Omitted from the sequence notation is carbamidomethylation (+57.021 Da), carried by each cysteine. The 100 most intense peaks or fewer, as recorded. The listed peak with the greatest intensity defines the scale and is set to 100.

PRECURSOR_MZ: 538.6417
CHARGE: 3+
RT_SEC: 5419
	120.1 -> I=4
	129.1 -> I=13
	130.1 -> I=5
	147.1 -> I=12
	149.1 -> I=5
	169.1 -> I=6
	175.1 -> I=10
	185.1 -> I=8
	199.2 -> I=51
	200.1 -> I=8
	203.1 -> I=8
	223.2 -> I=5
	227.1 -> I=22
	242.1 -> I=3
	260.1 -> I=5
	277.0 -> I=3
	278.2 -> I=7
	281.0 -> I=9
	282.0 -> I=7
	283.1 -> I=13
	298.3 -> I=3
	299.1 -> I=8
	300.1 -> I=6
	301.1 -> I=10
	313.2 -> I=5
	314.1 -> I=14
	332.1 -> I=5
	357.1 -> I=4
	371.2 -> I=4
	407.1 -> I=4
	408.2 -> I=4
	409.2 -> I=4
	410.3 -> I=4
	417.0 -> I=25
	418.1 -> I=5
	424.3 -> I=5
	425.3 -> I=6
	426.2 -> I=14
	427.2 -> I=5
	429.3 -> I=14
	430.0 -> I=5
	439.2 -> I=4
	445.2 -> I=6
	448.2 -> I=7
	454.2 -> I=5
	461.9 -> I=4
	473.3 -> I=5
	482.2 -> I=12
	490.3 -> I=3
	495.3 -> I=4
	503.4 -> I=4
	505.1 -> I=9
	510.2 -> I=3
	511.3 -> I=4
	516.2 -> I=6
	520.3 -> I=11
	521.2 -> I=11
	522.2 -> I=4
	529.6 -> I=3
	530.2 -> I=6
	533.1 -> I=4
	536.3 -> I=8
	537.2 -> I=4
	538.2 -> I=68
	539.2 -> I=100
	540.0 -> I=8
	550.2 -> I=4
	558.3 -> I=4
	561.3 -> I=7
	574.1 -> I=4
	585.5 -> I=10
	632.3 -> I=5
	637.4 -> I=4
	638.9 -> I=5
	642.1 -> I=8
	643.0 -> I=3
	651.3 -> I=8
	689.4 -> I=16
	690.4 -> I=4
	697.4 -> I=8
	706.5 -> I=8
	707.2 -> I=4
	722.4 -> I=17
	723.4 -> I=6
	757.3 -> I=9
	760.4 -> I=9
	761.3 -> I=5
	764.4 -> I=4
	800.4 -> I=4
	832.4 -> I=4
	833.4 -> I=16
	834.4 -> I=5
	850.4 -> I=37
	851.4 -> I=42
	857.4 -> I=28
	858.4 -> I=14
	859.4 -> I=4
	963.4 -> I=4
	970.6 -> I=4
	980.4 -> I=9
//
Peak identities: {"147.1": "y1+ +K", "260.1": "y2+ +I", "448.2": "y4+ +TS", "561.3": "y5+ +L", "632.3": "y6+ +A", "689.4": "y7+ +G", "760.4": "y8+ +A", "857.4": "y9+ +P", "429.3": "y9++", "970.6": "y10+ +L", "585.5": "y12++ +AK", "642.1": "y13++ +L", "706.5": "y14++ +E", "203.1": "b2+ +DS", "332.1": "b3+ +E", "445.2": "b4+ +L", "516.2": "b5+ +A", "757.3": "b7+ +KL", "129.1": "y1-H2O+", "242.1": "y2-H2O+", "185.1": "b2-H2O+", "175.1": "a2+", "690.4": "y7+ M+1", "761.3": "y8+ M+1", "858.4": "y9+ M+1"}
Top candidate: DSELAKLPAGALTSIK (confident)
PTMs: none
Error: -0.2 ppm
Intensity explained: 23%
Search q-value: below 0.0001
Precursor neutral mass: 1612.903 Da
Order not fixed by the main ion series: D1-S2, T13-S14

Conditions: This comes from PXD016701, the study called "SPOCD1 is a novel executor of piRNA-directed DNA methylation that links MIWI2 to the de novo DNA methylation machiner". Sampled organism(s): Mus musculus. Experimental condition: material: foetal testis; time: embryonic day 16.5; genotype: wild type; treatment: benzonase; extract: anti-HA immunoprecipitation. Proteolysis was carried out with trypsin. Spectra were acquired by HCD fragmentation; the instrument was Orbitrap Fusion Lumos. Expect fragment mass errors of up to 0.5 m/z.